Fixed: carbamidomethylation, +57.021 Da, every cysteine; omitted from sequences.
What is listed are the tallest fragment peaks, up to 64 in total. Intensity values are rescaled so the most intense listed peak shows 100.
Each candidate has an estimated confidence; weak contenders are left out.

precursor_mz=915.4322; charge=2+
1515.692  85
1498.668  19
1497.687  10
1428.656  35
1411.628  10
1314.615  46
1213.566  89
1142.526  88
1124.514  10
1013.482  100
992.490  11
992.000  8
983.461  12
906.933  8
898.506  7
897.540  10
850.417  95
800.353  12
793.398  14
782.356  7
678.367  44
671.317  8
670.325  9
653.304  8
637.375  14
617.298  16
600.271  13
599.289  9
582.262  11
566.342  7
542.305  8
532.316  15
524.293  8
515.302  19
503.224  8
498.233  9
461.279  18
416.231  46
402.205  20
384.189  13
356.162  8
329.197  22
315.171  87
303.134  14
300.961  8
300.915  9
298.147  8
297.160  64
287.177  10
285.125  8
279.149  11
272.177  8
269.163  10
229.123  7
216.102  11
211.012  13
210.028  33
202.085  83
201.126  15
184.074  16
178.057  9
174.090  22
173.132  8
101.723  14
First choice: NSISNTAEYGDYVSGPR
Confidence: 99%
Other candidates: -
PTMs: none
Chemical formula: C77H116N22O30
Calculated monoisotopic mass: 1828.8228 Da
Explained intensity: 80%
Bonds covered: 14 of 16
Species: Brochothrix thermosphacta
Observed mass: 1828.850 Da
Peak labels:
272.177 y2+ +PR
329.197 y3+ +G
416.231 y4+ +S
515.302 y5+ +V
678.367 y6+ +Y
793.398 y7+ +D
850.417 y8+ +G
1013.482 y9+ +Y
1142.526 y10+ +E
1213.566 y11+ +A
1314.615 y12+ +T
1428.656 y13+ +N
1515.692 y14+ +S
202.085 b2+ +NS
315.171 b3+ +I
402.205 b4+ +S
617.298 b6+ +NT
1124.514 y10-H2O+
1411.628 y13-NH3+
1497.687 y14-H2O+
1498.668 y14-NH3+
184.074 b2-H2O+
297.160 b3-H2O+
298.147 b3-NH3+
384.189 b4-H2O+
498.233 b5-H2O+
599.289 b6-H2O+
600.271 b6-NH3+
670.325 b7-H2O+
800.353 b8-NH3+
174.090 a2+
287.177 a3+
173.132 int. SI-CO
201.126 int. SI
216.102 int. NT
285.125 int. SNT-H2O
303.134 int. SNT

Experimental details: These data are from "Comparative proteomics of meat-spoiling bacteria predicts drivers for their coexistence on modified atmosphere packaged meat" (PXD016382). Experimental condition: material: bacterial cells; medium: meat simulation medium; time: exponential growth phase. Enzymatic digestion was performed using trypsin. Data were collected with HCD fragmentation on Q Exactive HF-X.